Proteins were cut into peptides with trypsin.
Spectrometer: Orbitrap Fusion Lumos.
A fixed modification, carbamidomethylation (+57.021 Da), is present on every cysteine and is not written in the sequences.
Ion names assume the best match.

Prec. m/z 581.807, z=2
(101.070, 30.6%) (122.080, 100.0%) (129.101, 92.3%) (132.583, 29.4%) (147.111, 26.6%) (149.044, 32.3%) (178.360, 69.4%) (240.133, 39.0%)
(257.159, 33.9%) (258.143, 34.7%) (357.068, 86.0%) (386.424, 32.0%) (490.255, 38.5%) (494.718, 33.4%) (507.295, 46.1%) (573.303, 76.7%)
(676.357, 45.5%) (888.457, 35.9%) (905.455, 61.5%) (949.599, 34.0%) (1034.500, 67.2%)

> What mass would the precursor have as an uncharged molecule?
Mass (neutral) 1161.599 Da, computed as (m/z − 1.00728) × 2.

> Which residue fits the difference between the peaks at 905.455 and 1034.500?
Subtraction gives 129.045, which matches the residue mass of glutamate (E) (129.043).

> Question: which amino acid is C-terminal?
The residue is lysine (K).

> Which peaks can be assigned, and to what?
147.111 y1
490.255 y5
676.357 y7
905.455 y9
1034.500 y10
258.143 b2
129.101 y1-H2O
257.159 y2-H2O
240.133 b2-H2O
101.070 immonium Q

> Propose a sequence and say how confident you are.
KEQTSVSGAQK (confidence 0.99)

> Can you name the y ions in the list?
y1, y5, y7, y9 and y10.

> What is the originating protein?
Semenogelin-1 (SEMG1, P04279), residues 173 to 183.

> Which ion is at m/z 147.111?
Peak at m/z 147.111, assigned y1: the last residue (K), charge 1+.

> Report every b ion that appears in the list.
b2.